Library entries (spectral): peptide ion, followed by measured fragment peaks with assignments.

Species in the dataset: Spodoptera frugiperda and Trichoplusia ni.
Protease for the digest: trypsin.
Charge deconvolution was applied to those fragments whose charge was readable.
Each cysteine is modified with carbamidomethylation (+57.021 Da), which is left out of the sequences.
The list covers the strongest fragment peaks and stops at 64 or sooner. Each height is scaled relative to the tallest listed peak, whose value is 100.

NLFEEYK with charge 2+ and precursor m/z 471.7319
120.08 12.4 "immonium F"
129.10 11.2 "y1-H2O"
130.09 5.7 "y1-NH3"
136.08 5.8 "immonium Y"
138.09 1.9
141.10 5.1
147.11 14.8 "y1"
155.12 12.3
159.11 34.9
175.12 4.8
183.11 18.7
183.15 3.9
187.11 26.8
200.14 88.5 "a2"
201.12 2.4
211.14 2.7
212.10 1.8
228.13 10.8 "b2"
233.17 3.3
249.12 6.1 "internal-FE-CO"
255.15 5.7
259.09 5.1 "internal-EE"
271.14 15.3
271.17 4.7
277.12 19.2 "internal-FE"
292.17 4.5 "y2-H2O"
299.14 4.5
310.18 45.0 "y2"
313.15 4.8
316.17 2.4
321.17 5.1
333.19 3.6
341.15 10.1
358.17 2.4 "y5^2"
375.20 3.7 "b3"
398.18 2.0
406.16 25.1 "internal-FEE"
421.21 18.6 "y3-H2O"
439.22 17.7 "y3"
447.23 3.6
455.30 3.2
496.24 1.8
513.25 2.6
514.25 4.9
529.23 2.3
532.24 1.8
541.23 3.0
544.29 9.7
545.29 18.7
550.25 19.8 "y4-H2O"
568.26 37.3 "y4"
599.24 6.7
623.33 1.8
624.33 5.9
641.34 23.3
642.34 84.0
679.30 2.8
697.32 2.4 "y5-H2O"
715.33 100.0 "y5"
754.43 2.8
755.43 15.0
828.42 9.0 "y6"
838.40 20.6
908.40 21.0
Match confidence: almost certain

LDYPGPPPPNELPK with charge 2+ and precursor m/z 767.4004
126.05 1.3
127.09 2.4 "internal-PG-CO"
129.10 1.2 "y1-H2O"
136.08 19.7 "immonium Y"
147.11 1.2 "y1"
155.08 14.1 "internal-PG"
168.16 1.1
175.12 1.1
195.11 1.2 "internal-PP"
201.12 1.5 "a2"
226.15 1.3 "y2-H2O"
229.12 6.5 "b2"
233.13 1.4 "internal-YP-CO"
244.17 16.8 "y2"
252.13 5.4 "internal-PGP"
259.43 1.1
261.12 1.4 "internal-YP"
274.66 1.2
318.15 2.0 "internal-YPG"
346.18 1.3
349.19 2.6 "internal-PGPP"
392.18 1.9 "b3"
404.15 1.4
438.20 1.2 "internal-PPNE"
454.24 1.2
523.29 4.6 "y10^2"
528.25 2.3 "b5-H2O"
551.28 2.0 "internal-PPNEL"
632.31 2.2 "internal-PPPPNE"
644.84 1.2
648.34 1.6
697.39 6.3 "y6"
745.39 6.1
786.38 1.5
794.44 48.1 "y7"
802.41 1.8
891.50 81.5 "y8"
899.47 2.4
988.55 100.0 "y9"
1045.57 32.8 "y10"
1142.62 49.1 "y11"
1305.69 10.2 "y12"
Match confidence: almost certain